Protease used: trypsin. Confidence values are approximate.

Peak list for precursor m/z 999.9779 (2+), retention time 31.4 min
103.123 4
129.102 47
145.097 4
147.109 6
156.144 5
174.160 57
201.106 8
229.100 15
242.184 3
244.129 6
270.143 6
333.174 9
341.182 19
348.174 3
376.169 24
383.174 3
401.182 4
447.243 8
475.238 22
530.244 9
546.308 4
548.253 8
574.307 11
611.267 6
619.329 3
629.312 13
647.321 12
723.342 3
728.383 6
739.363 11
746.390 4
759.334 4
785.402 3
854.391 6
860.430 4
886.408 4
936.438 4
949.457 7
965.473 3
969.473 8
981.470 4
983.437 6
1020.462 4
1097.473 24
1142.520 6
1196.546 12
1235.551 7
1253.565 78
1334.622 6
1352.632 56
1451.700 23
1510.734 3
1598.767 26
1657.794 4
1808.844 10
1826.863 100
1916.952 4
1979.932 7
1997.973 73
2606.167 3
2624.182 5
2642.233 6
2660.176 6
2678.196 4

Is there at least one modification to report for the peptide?
Yes, it has deamidation on N15.

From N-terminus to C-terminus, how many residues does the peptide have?
18 residues.

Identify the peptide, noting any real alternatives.
1. TAPMFVVGVNEDKYN(+0.98)GEK, probability 0.95

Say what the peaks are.
y16 at 1826.86, y11 at 1253.57, y12 at 1352.63, y1-H2O at 129.10, y14 at 1598.77, y9 at 1097.47, PMF internal at 376.17, y13 at 1451.70, PMFV internal at 475.24, PM internal at 229.10, b6-H2O at 629.31, y10 at 1196.55, b6 at 647.32, PMFVV internal at 574.31, y6 at 739.36, y16-H2O at 1808.84, y3 at 333.17, b5-H2O at 530.24, b5 at 548.25, PM-CO internal at 201.11, y11-H2O at 1235.55, y17++ at 949.46, y7 at 854.39, y5 at 611.27, b3 at 270.14, b7-H2O at 728.38, y8 at 983.44, DK internal at 244.13, y12-H2O at 1334.62, a2 at 145.10, b7 at 746.39, b4 at 401.18, a6 at 619.33, b8-H2O at 785.40, b4-H2O at 383.17

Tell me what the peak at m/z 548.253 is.
The peak at m/z 548.253 is assigned to b5, which represents the first 5 residues (TAPMF), charge 1+.

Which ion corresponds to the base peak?
m/z 1826.863 is y16: the last 16 residues (PMFVVGVNEDKYNGEK), charge 1+.